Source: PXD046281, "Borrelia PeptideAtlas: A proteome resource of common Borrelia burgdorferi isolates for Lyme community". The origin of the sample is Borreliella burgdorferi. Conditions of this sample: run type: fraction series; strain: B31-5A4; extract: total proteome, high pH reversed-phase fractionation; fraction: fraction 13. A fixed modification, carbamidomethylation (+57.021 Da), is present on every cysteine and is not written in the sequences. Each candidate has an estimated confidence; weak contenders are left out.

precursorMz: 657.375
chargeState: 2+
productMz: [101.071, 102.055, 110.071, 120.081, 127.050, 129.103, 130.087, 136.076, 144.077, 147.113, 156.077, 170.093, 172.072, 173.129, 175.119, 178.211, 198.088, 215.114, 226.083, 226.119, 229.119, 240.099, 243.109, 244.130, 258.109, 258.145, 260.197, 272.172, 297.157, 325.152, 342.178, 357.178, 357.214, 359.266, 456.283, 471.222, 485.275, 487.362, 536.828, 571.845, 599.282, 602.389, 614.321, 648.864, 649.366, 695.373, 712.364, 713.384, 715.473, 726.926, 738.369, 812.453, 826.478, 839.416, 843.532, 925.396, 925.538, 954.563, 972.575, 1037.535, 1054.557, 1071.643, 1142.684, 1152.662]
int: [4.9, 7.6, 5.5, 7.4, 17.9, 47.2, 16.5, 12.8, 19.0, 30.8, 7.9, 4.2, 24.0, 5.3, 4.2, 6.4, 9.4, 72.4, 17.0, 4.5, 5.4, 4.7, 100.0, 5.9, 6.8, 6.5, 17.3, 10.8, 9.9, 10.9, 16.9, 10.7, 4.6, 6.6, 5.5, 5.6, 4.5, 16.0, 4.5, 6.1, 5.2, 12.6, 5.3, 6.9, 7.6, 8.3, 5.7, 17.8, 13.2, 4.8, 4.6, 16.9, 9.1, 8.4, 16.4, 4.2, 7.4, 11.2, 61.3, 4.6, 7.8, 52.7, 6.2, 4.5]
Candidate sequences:
#1 QNVLN[Deamidated]ENKILK - 0.50
#2 QNVLNEN[Deamidated]KILK - 0.45
The doubt is over which residue is modified.
Identified fragments for the first candidate:
mz,ion
101.07,a1
102.06,Imm-E
129.10,y1-H2O
130.09,y1-NH3
147.11,y1
215.11,a2
226.08,b2-NH3
229.12,internal LN[Deamidated]
243.11,b2
260.20,y2
325.15,b3-NH3
342.18,b3
485.28,internal ENKI
648.86,precursor-NH3++
649.37,precursor-NH3++ isotope
954.56,y8-H2O
972.58,y8
1037.54,b9-NH3
1054.56,b9
1071.64,y9